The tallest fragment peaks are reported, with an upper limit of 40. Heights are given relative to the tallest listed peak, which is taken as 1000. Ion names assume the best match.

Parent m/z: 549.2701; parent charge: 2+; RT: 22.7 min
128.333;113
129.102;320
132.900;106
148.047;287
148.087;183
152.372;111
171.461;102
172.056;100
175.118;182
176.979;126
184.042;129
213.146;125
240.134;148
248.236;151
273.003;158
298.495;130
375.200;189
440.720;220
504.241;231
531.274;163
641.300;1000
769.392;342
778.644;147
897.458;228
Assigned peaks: y_1 = 175.12 | y_3 = 375.20 | y_4 = 504.24 | y_5 = 641.30 | y_6 = 769.39 | y_7 = 897.46 | y_7-NH3(2+) = 440.72
Peptide matches:
1. AEQKHEAER | near certain, 99%
Molecular formula: C44H72N16O17
Monoisotopic mass: 1096.5261 Da
Precursor error: -0.4 ppm
Backbone bonds with an ion: 6 of 8
Protein: Pre-mRNA-splicing factor CWC25 homolog (CWC25, Q9NXE8)
Protein positions: 26-34
Organism: Homo sapiens
Measured neutral mass: 1096.526 Da
Residues the ladder does not order: A1-E2, A7-E8

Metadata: Sample organism: Homo sapiens. Experimental condition: strain: HEK293T; material: cells; genotype: 3x-FLAG empty vector; treatment: anti-FLAG pull-down; extract: anti-FLAG immunoprecipitation. Digestion: trypsin. Setup: Orbitrap Fusion, HCD.